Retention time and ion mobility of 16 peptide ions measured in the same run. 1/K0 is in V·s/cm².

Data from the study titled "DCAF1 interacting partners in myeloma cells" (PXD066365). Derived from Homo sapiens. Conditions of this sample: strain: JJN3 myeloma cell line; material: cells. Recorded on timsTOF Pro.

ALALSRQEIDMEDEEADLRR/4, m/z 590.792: 72.3 min, 1/K0 0.838
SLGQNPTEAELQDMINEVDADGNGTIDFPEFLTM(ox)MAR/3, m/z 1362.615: 118.6 min, 1/K0 1.168
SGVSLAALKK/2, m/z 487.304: 42.1 min, 1/K0 0.833
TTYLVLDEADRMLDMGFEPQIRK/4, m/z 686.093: 104.4 min, 1/K0 0.921
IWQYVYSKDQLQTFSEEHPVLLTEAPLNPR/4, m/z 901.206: 98.7 min, 1/K0 1.064
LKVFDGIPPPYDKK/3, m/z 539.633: 63.8 min, 1/K0 0.820
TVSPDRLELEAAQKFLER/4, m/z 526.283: 90.3 min, 1/K0 0.811
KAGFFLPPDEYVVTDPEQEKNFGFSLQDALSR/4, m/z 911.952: 104.8 min, 1/K0 1.068
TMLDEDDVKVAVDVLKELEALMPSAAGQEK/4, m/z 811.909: 118.7 min, 1/K0 1.029
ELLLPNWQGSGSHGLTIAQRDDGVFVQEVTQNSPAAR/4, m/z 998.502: 98.7 min, 1/K0 1.011
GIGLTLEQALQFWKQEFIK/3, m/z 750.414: 115.3 min, 1/K0 0.977
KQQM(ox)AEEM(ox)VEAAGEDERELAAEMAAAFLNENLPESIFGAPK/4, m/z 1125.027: 114.6 min, 1/K0 1.256
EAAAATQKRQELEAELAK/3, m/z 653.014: 46.4 min, 1/K0 0.920
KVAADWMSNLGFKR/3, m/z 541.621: 73.3 min, 1/K0 0.815
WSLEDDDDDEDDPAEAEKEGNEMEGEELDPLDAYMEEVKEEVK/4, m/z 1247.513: 108.3 min, 1/K0 1.017
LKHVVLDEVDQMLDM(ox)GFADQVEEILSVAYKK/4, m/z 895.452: 114.9 min, 1/K0 1.007